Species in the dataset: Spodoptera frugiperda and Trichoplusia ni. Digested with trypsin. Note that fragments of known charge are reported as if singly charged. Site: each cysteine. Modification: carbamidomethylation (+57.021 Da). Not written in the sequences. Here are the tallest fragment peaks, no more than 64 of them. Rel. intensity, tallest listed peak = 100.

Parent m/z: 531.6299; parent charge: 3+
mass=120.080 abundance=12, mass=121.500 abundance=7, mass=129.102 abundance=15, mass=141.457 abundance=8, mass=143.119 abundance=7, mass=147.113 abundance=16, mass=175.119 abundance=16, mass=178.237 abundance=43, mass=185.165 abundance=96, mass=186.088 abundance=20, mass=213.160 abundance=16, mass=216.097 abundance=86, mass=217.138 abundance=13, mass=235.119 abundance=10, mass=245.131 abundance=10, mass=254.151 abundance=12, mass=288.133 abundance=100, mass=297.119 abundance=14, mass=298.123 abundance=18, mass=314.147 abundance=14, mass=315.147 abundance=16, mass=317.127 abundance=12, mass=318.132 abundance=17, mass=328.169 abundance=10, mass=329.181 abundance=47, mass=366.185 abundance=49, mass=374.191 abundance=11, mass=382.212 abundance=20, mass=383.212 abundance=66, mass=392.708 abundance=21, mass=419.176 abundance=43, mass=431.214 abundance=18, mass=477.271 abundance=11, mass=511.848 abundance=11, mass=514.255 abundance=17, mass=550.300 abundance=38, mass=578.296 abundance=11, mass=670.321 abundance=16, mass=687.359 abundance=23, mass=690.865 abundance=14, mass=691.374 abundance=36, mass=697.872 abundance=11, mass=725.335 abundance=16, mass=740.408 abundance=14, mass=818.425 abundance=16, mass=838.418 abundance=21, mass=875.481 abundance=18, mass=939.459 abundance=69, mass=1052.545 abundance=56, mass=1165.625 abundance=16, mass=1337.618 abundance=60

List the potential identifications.
IVSQLLTLM(+15.99)DGMKK (prob. 90%); alternatively IVSQLLTLMDGM(+15.99)KK (prob. 5%)

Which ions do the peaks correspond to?
y1 = 147.113, y5 = 578.296, y6 = 725.335, y7 = 838.418, y8 = 939.459, y9 = 1052.545, y10 = 1165.625, y12^2 = 690.865, y13^2 = 740.408, b2 = 213.160, y1-18 = 129.102, a2 = 185.165, internal-SQL = 329.181

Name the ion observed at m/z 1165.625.
At m/z 1165.625: y10, corresponding to the last 10 residues (LLTLMDGMKK), charge 1+.

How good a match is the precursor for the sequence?
Taking 531.6299 as the calculated m/z, the error equals +0.1 ppm.

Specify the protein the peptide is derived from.
vesicle-fusing ATPase (LOC118265900, A0A2H1V392, Spodoptera frugiperda), residues 323 to 336; the same sequence is also encoded elsewhere (other genes: 1).